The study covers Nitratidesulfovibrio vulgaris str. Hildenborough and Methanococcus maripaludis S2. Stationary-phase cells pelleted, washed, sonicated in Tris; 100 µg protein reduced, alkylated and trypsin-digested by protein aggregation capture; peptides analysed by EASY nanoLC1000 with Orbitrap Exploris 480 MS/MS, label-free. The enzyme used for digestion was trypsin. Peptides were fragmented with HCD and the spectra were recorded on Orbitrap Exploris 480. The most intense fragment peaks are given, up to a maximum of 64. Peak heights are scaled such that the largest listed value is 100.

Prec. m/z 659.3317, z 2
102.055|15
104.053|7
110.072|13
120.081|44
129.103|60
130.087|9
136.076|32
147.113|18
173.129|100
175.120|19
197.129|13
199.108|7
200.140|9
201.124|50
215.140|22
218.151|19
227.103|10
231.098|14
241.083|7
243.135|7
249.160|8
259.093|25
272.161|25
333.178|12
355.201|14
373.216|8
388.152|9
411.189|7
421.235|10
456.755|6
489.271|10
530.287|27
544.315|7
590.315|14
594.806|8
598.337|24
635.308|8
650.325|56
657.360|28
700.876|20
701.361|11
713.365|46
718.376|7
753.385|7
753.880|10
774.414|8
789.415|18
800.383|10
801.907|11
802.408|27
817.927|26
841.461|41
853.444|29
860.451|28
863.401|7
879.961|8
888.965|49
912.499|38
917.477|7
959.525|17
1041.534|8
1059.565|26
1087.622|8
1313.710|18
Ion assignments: 175.12 is y1, 598.34 is y4, 713.37 is y5, 841.46 is y6, 421.24 is y6²⁺, 912.50 is y7, 456.76 is y7²⁺, 1059.57 is y8, 530.29 is y8²⁺, 594.81 is y9²⁺, 259.09 is b2, 241.08 is b2-H2O, 388.15 is b3-H2O, 102.06 is a1, 231.10 is a2, 650.33 is p-H2O²⁺, 120.08 is imm F, 136.08 is imm Y
Interpretation: EEFAKDYIFR
How sure: confident
Molecular formula: C62H88N14O18; Calculated monoisotopic mass: 1316.6401 Da; Intensity explained: 35%; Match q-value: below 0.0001; Protein match: Argininosuccinate synthase (argG, P61527); Protein's organism: Methanococcus maripaludis; Measured neutral mass: 1316.649 Da; Residues whose order the peaks leave open: Y7-F9
Probably co-isolated: SLAASFSPEKVAAQTGVDAK [z=3] - 147.11 is y1, 201.12 is b2, 218.15 is y2, 272.16 is b3, 333.18 is y3, 489.27 is y5, 590.32 is y6, 718.38 is y7, 789.42 is y8, 860.45 is y9, 959.53 is y10, 1087.62 is y11, 1313.71 is y13